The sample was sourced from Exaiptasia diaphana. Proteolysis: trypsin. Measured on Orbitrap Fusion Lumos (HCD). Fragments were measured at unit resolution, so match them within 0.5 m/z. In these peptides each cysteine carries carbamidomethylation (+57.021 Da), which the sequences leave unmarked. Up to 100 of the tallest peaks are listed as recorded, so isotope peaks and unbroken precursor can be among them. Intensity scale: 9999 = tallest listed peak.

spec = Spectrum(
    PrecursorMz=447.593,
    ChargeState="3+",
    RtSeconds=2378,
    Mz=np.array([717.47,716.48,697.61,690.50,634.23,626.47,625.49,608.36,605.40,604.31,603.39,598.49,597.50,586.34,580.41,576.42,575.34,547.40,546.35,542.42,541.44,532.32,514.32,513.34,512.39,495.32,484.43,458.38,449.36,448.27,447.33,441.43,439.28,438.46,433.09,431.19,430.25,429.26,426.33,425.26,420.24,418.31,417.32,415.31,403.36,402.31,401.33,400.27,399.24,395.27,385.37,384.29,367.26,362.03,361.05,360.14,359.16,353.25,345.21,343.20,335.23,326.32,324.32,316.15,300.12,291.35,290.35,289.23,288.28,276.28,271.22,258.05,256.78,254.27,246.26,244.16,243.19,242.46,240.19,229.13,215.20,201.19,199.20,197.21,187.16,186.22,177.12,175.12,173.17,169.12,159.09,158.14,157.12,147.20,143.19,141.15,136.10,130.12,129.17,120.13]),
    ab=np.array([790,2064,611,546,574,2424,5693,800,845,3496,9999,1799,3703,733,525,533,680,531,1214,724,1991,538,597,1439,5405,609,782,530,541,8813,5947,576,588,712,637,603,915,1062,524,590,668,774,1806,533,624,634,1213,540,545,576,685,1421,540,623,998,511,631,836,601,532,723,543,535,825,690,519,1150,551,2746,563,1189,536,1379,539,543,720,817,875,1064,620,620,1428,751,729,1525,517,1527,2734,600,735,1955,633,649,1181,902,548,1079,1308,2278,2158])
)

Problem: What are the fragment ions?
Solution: 175.12 is y1, 288.28 is y2, 417.32 is y3, 546.35 is y4, 603.39 is y5, 716.48 is y6, 271.22 is b2, 136.10 is b2++, 384.29 is b3, 512.39 is b4, 256.78 is b4++, 625.49 is b5, 243.19 is a2, 513.34 is b4 isotope, 547.40 is y4 isotope, 604.31 is y5 isotope, 626.47 is b5 isotope, 717.47 is y6 isotope

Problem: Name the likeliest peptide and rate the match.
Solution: NRLQLLGEELR, probability 99%

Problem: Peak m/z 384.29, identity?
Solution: The ion observed at m/z 384.29 is b3. It represents the first 3 residues (NRL), charge 1+.

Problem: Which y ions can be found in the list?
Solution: y1, y2, y3, y4, y5 and y6.